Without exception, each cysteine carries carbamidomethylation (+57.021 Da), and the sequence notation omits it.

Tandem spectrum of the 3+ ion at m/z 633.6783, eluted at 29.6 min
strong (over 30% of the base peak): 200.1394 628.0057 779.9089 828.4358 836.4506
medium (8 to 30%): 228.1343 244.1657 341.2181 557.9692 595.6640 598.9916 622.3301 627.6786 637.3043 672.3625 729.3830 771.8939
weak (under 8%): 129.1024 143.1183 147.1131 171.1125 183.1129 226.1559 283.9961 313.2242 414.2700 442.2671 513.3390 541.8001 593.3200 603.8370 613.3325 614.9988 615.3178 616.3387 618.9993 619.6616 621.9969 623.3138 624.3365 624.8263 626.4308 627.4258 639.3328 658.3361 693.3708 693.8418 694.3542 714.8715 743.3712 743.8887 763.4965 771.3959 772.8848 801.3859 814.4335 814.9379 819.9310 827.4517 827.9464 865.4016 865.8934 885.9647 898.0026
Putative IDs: {"NLLTNHSNQNHLVGIPK": "firm"}
Modifications: none | Formula: C82H135N27O25 | Calculated monoisotopic mass: 1898.0122 Da | Precursor error: +0.4 ppm | Share of listed intensity explained: 82% | Cleavages seen: 12 of 16 | Measured neutral mass: 1898.013 Da
Explained peaks: 129.1024 y_1-H2O; 143.1183 int GI-CO; 147.1131 y_1; 171.1125 int GI; 200.1394 a_2; 226.1559 y_2-H2O; 228.1343 b_2; 244.1657 y_2; 313.2242 a_3; 341.2181 b_3; 414.2700 y_4; 442.2671 b_4; 513.3390 y_5; 557.9692 y_15^3; 595.6640 y_16^3; 603.8370 y_11^2; 626.4308 y_6; 627.6786 p-H2O^3; 628.0057 p-NH3^3; 637.3043 b_11^2; 672.3625 y_12^2; 693.3708 b_6; 693.8418 b_12^2; 729.3830 y_13^2; 771.3959 y_14-NH3^2; 771.8939 b_14^2; 779.9089 y_14^2; 819.9310 b_15-NH3^2; 827.4517 y_15-H2O^2; 827.9464 y_15-NH3^2; 828.4358 b_15^2; 836.4506 y_15^2

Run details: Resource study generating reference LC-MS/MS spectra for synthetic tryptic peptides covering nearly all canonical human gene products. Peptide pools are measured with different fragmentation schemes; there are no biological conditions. Sample details: run type: standard. Frag. method: HCD. Material: synthetic peptides.